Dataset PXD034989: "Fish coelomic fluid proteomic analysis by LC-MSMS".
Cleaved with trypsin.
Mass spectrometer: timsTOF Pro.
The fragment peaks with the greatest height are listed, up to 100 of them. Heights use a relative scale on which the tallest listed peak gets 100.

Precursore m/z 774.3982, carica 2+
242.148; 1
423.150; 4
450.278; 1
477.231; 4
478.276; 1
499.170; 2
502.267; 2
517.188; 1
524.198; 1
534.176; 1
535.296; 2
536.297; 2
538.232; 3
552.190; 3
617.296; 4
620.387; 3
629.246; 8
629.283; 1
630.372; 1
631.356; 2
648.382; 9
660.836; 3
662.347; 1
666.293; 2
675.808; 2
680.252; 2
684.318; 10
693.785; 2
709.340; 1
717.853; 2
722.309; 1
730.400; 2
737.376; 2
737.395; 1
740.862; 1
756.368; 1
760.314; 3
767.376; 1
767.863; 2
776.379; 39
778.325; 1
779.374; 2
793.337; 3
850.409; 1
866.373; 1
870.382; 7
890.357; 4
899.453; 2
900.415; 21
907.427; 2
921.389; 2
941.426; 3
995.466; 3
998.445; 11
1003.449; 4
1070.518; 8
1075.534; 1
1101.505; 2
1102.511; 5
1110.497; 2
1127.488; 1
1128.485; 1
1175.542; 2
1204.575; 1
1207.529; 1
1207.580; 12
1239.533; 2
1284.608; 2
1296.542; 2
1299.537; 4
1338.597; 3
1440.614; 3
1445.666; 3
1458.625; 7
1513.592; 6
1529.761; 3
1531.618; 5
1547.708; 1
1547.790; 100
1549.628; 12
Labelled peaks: [(450.278, "a4+"), (478.276, "b4+"), (502.267, "y4+"), (535.296, "b5+"), (617.296, "y5+"), (620.387, "a6+"), (630.372, "b6-H2O+"), (631.356, "b6-NH3+"), (648.382, "b6+"), (660.836, "y12++"), (709.340, "y13-NH3++"), (717.853, "y13++"), (900.415, "y8+"), (1070.518, "y10+"), (1207.580, "y11+"), (1547.790, "precursor+")]
Possible sequences:
1) INLHGLPADDQQAR (prob. 99%)
PTMs: none | Formula: C65H106N22O22 | Monoisotopic mass: 1546.7852 Da | Observed mass: 1546.782 Da | Residues whose order the peaks leave open: P7-D9, Q11-R14